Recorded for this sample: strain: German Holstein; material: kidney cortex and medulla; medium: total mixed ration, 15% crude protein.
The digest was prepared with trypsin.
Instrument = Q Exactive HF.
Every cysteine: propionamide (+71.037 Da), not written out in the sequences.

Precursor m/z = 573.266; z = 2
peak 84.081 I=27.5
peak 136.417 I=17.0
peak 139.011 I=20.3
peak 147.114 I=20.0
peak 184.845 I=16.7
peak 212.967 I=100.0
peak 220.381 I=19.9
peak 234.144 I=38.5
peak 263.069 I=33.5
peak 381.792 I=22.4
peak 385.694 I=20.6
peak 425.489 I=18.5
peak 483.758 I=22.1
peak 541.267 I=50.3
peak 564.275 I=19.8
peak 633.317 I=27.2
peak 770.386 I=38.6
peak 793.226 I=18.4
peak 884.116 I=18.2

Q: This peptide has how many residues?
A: Its length is 10 residues.

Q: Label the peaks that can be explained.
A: 541.27 (precursor-CH4SO++) | 770.39 (y7) | 234.14 (y2) | 263.07 (b2) | 84.08 (Imm-K-NH3) | 633.32 (y6) | 385.69 (y7++) | 147.11 (y1)

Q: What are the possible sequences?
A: DM[Oxidation]LHAEAQSK
Probability: 0.99

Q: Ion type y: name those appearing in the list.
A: y1, y2, y6 and y7.

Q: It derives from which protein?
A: PDZ and LIM domain protein 2 (PDLIM2, Q3T0C8), residues 59 to 68.

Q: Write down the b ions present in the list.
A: b2.